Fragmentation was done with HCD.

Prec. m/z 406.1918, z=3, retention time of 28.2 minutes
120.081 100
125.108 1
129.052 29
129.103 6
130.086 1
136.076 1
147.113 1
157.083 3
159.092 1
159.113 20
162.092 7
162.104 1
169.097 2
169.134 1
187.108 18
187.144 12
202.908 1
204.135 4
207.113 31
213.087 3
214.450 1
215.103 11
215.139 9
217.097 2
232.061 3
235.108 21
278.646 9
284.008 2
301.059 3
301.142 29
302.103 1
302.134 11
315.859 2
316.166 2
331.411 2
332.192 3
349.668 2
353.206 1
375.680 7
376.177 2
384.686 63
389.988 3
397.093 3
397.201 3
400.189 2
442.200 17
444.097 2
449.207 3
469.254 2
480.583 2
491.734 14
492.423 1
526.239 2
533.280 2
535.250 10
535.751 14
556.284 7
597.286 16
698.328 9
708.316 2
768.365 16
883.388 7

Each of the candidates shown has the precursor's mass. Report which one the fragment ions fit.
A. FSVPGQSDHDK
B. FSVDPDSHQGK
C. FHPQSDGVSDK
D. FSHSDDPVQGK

The answer is B. Series b and y, matched ions: 6 for A, 14 for B, 3 for C and 6 for D.

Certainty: 0.99
Peak identities:
120.081 imm(F)
129.103 y(1)-H2O
130.086 y(1)-NH3
147.113 y(1)
187.108 y(2)-NH3
204.135 y(2)
207.113 a(2)
213.087 internal DP
215.103 internal VD
217.097 b(2)-H2O
235.108 b(2)
278.646 y(5)++
302.134 internal SVD
316.166 b(3)-H2O
332.192 y(3)
375.680 y(7)-H2O++
376.177 y(7)-NH3++
384.686 y(7)++
400.189 prec-H2O+++
442.200 y(8)++
449.207 b(4)
469.254 y(4)
491.734 y(9)++
526.239 y(10)-H2O++
535.250 y(10)++
556.284 y(5)
768.365 y(7)
883.388 y(8)